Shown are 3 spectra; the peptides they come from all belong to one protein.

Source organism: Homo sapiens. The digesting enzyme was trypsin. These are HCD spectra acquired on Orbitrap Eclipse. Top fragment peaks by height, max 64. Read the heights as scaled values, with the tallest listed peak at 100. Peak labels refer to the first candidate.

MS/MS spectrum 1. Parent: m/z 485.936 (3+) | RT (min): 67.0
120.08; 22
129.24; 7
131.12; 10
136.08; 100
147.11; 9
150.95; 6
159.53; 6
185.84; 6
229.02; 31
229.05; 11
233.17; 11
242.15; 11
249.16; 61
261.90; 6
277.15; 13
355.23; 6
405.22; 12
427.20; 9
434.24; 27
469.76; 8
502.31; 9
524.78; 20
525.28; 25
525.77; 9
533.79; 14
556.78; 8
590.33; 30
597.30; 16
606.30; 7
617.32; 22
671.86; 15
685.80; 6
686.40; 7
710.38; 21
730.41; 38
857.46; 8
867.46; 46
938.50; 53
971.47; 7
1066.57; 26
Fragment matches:
y(4) 502.31
y(5) 617.32
y(6) 730.41
y(7) 867.46
y(7)++ 434.24
y(8) 938.50
y(8)++ 469.76
y(9) 1066.57
y(9)++ 533.79
y(10)++ 590.33
y(11)++ 671.86
b(2) 277.15
y(9)-H2O++ 524.78
y(9)-NH3++ 525.28
a(2) 249.16
IQ internal 242.15
YIQ internal 405.22
imm(Y) 136.08
Match: IYIQAHIDRDVL (near certain)

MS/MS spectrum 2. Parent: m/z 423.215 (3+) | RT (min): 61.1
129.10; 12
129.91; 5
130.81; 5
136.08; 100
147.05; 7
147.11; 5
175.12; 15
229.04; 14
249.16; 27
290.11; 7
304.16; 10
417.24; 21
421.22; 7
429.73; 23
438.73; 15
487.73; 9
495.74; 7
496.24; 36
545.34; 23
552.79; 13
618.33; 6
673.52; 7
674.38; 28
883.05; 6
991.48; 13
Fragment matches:
y(1) 175.12
y(2) 304.16
y(3) 417.24
y(4) 545.34
y(5) 674.38
y(6)++ 438.73
y(7) 991.48
y(7)++ 496.24
y(8)++ 552.79
y(6)-H2O++ 429.73
y(7)-NH3++ 487.73
a(2) 249.16
imm(Y) 136.08
Match: YIDW[+15.9949]EKLER (very likely)

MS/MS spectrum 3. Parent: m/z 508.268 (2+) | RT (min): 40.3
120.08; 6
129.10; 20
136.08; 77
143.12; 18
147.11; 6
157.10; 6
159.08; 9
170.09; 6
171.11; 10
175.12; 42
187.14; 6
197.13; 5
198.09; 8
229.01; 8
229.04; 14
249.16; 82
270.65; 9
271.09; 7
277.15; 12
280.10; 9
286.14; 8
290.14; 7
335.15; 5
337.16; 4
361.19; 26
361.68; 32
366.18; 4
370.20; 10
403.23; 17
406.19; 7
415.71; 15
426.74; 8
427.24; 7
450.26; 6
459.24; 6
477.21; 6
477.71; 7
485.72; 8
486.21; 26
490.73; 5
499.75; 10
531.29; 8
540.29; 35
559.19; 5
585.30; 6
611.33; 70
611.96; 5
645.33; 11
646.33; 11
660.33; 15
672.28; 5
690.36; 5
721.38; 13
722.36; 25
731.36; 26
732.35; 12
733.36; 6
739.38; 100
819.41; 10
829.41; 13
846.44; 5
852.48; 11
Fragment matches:
y(1) 175.12
y(2) 290.14
y(3) 403.23
y(4) 540.29
y(4)++ 270.65
y(5) 611.33
y(6) 739.38
y(6)++ 370.20
y(7)++ 426.74
b(2) 277.15
y(6)-H2O 721.38
y(6)-NH3 722.36
y(6)-H2O++ 361.19
y(6)-NH3++ 361.68
a(2) 249.16
QAH internal 337.16
HID internal 366.18
imm(Y) 136.08
Match: YIQAHIDR (near certain)

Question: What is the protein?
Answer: Protein kinase C beta type (PRKCB, P05771).

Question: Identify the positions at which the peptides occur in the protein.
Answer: IYIQAHIDRDVL (162-173), YIQAHIDR (163-170), YIDWEKLER (602-610).

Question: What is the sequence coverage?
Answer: 3% of the sequence (21 out of 671 residues).